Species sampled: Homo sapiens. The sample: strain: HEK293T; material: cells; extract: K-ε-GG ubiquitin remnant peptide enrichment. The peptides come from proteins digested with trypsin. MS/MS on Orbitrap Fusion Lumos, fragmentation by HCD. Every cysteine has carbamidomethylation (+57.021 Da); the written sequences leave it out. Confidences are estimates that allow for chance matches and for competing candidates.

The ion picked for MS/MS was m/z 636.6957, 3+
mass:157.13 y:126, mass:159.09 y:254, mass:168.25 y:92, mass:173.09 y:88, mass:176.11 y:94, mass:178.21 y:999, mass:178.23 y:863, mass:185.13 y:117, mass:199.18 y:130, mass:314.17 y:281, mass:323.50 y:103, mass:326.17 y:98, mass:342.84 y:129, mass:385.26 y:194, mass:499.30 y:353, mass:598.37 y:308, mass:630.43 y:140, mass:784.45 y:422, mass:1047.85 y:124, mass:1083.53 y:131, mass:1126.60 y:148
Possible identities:
  IAEIIK(gg)NDLWVNPLR (0.99)
Modifications: a diglycine remnant of ubiquitin on K6
Calculated monoisotopic mass: 1907.0629 Da
Taxon: Homo sapiens
Order taken from the database: I1-A2, I4-K6, N7-L9, P13-R15
Peaks accounted for: 157.13 a2+, 159.09 W immonium, 185.13 b2+, 314.17 b3+, 385.26 y3+, 499.30 y4+, 598.37 y5+, 784.45 y6+, 1126.60 y9+